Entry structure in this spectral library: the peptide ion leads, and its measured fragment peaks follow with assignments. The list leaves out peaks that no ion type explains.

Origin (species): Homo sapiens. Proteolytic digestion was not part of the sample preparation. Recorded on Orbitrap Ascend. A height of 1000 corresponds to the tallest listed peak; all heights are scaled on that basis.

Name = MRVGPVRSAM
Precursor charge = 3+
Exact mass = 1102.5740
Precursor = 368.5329
# m/z	Rel. Int.	Annotation
926.54	1000	a9
954.53	356	b9
444.24	343	b4
883.50	312	b8
796.46	310	b7
855.50	294	a8
563.30	276	y5
972.54	260	y9
464.23	214	y4
288.15	157	b2
660.35	152	y6
271.12	126	b2-NH3
150.06	115	y1
865.48	101	b8-H2O
271.15	53	b5(2+)
330.68	52	y6(2+)
//
Chance of being right: 99%

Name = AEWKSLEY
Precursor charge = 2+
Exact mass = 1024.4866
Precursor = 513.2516
# m/z	Rel. Int.	Annotation
825.41	1000	y6
182.08	818	y1
136.08	710	immonium Y
173.09	608	a2
844.42	348	b7
159.09	298	immonium W
293.11	258	y2-H2O
639.34	250	y5
201.09	247	b2
315.18	156	internal WK
201.12	114	internal SL
715.38	113	b6
173.13	95	internal SL-CO
807.41	88	y6-H2O
//
Chance of being right: 99%